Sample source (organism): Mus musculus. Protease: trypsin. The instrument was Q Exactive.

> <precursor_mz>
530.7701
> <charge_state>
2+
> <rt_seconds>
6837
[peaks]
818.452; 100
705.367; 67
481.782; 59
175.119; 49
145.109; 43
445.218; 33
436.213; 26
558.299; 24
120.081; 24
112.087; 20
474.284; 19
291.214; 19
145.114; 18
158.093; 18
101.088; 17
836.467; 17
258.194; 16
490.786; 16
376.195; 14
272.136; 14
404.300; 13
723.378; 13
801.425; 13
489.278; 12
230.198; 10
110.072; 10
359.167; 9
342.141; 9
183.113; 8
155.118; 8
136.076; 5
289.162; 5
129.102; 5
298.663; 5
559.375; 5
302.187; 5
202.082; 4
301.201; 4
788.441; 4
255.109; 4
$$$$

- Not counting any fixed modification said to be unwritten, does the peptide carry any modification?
  Yes: an iTRAQ 4-plex tag on the N-terminus and phosphorylation on S3.

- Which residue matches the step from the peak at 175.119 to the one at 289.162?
  Subtraction gives 114.043, which matches the residue mass of asparagine (N) (114.043).

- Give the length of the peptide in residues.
  It has 7 residues.

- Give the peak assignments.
  112.09 = imm. R-17, 120.08 = imm. F, 145.11 = intact tag, 158.09 = y1-17, 175.12 = y1, 202.08 = SN internal, 230.20 = a1, 258.19 = b1, 272.14 = y2-17, 289.16 = y2, 359.17 = y3-17, 376.20 = y3, 474.28 = b3-98, 481.78 = precursor-98^2, 489.28 = y4, 558.30 = y5-98, 705.37 = y6-98, 788.44 = b6-98

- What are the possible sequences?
  (itraq4)-LFS(ph)ISNR, 0.99

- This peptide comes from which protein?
  G-protein coupled receptor 161 (Gpr161, B2RPY5), residues 374 to 380.

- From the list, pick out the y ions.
  y1, y2, y3 and y4.

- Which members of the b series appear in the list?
  b1.

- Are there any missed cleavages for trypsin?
  No, none.